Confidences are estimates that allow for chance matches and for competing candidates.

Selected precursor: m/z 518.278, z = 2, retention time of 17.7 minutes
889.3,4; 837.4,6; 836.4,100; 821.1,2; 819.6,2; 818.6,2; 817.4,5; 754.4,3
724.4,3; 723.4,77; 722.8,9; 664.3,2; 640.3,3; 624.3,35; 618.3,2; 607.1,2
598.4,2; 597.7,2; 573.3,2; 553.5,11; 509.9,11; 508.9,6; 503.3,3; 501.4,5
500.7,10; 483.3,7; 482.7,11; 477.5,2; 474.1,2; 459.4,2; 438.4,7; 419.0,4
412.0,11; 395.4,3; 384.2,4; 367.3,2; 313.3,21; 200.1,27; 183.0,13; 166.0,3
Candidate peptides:
- AQIVADYQK [99%]
Modified residues: none; Formula: C46H74N12O15; Theoretical neutral mass: 1034.5397 Da; Share of listed intensity explained: 80%; Bond coverage: 6 of 8; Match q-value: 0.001; Measured neutral mass: 1034.541 Da; Order not fixed by the main ion series: Y7-K9
Annotated peaks: b2-NH3 (183.0); b2 (200.1); b3 (313.3); a4 (384.2); b4-NH3 (395.4); b4 (412.0); y7 2+ (419.0); y3 (438.4); y8 2+ (482.7); b5 (483.3); y4 (553.5); b6 (598.4); y5 (624.3); y6 (723.4); y6 iso1 (724.4); y7 (836.4); y7 iso1 (837.4)

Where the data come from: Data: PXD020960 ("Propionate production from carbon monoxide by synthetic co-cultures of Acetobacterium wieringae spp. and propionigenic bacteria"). Organisms in this study: Acetobacterium wieringae and Anaerotignum neopropionicum DSM 3847. Cleaved with trypsin. The instrument was LTQ Orbitrap, and the fragmentation method was CID. Low-resolution MS/MS; allow 0.5 m/z on fragment masses.